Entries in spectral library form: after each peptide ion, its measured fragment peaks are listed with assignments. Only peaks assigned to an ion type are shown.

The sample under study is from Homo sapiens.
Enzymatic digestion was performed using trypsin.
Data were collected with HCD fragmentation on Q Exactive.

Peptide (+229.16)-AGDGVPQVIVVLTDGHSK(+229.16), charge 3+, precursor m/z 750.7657
1. pic 185.165 intensité 4 [VI-28 internal]
2. pic 198.124 intensité 3 [PQ-28 internal]
3. pic 213.160 intensité 5 [VI internal]
4. pic 226.119 intensité 39 [PQ internal]
5. pic 230.170 intensité 30 [tag ion]
6. pic 300.687 intensité 5 [y3^2]
7. pic 301.207 intensité 3 [b1]
8. pic 312.229 intensité 3 [VIV internal]
9. pic 325.187 intensité 19 [VPQ internal]
10. pic 329.198 intensité 3 [y4^2]
11. pic 358.229 intensité 7 [b2]
12. pic 376.276 intensité 27 [y1]
13. pic 437.235 intensité 3 [y6^2]
14. pic 438.271 intensité 5 [PQVI internal]
15. pic 463.308 intensité 30 [y2]
16. pic 473.256 intensité 13 [b3]
17. pic 493.777 intensité 3 [y7^2]
18. pic 530.277 intensité 16 [b4]
19. pic 537.340 intensité 3 [PQVIV internal]
20. pic 600.368 intensité 7 [y3]
21. pic 601.350 intensité 22 [a5]
22. pic 629.346 intensité 100 [b5]
23. pic 657.388 intensité 25 [y4]
24. pic 772.416 intensité 10 [y5]
25. pic 826.460 intensité 3 [a7]
26. pic 854.458 intensité 37 [b7]
27. pic 873.463 intensité 19 [y6]
28. pic 925.531 intensité 3 [a8]
29. pic 953.526 intensité 24 [b8]
30. pic 968.531 intensité 2 [y7-18]
31. pic 986.547 intensité 14 [y7]
32. pic 1066.611 intensité 8 [b9]
33. pic 1085.615 intensité 9 [y8]
34. pic 1165.681 intensité 4 [b10]
35. pic 1184.686 intensité 5 [y9]
36. pic 1297.768 intensité 3 [y10]
Conf.: 0.99

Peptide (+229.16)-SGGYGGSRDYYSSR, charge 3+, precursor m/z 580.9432
1. pic 136.076 intensité 100 [immonium Y]
2. pic 158.092 intensité 43 [y1-17]
3. pic 175.119 intensité 62 [y1]
4. pic 230.170 intensité 98 [tag ion]
5. pic 317.202 intensité 14 [b1]
6. pic 349.183 intensité 14 [y3]
7. pic 431.245 intensité 58 [b3]
8. pic 512.245 intensité 15 [y4]
9. pic 533.760 intensité 55 [b9^2]
10. pic 594.306 intensité 33 [b4]
11. pic 615.288 intensité 13 [b10^2]
12. pic 651.328 intensité 17 [b5]
13. pic 675.310 intensité 62 [y5]
14. pic 708.350 intensité 13 [b6]
15. pic 790.337 intensité 53 [y6]
16. pic 1130.480 intensité 15 [y10-17]
Conf.: 0.99